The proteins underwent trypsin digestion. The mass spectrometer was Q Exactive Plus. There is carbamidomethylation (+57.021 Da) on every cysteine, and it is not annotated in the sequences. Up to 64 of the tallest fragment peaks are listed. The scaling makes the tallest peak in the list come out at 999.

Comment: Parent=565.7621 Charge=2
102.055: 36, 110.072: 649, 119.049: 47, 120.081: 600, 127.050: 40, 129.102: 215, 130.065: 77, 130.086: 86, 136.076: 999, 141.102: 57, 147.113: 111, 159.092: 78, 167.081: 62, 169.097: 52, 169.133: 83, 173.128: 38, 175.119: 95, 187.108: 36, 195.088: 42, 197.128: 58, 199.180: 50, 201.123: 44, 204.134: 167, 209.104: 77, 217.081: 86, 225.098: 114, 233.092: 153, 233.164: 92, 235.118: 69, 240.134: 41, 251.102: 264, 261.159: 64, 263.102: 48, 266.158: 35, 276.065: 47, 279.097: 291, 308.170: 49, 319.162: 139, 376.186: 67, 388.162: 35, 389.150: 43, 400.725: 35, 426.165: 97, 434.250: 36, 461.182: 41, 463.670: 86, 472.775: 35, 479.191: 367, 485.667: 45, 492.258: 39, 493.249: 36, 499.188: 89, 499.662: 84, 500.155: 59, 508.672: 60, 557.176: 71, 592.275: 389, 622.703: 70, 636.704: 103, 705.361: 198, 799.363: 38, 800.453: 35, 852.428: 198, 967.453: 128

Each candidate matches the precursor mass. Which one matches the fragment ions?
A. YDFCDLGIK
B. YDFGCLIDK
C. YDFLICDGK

Option C, YDFLICDGK. The matched b and y ions number 6 for A, 6 for B and 10 for C.

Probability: 99%
Peak annotations: 120.081 (imm(F)); 129.102 (y(1)-H2O); 130.086 (y(1)-NH3); 136.076 (imm(Y)); 147.113 (y(1)); 187.108 (y(2)-NH3); 204.134 (y(2)); 233.164 (FL-CO internal); 251.102 (a(2)); 261.159 (FL internal); 263.102 (DF internal); 276.065 (CD internal); 279.097 (b(2)); 319.162 (y(3)); 376.186 (DFL internal); 389.150 (ICD internal); 426.165 (b(3)); 461.182 (y(4)-H2O); 479.191 (y(4)); 592.275 (y(5)); 705.361 (y(6)); 852.428 (y(7)); 967.453 (y(8))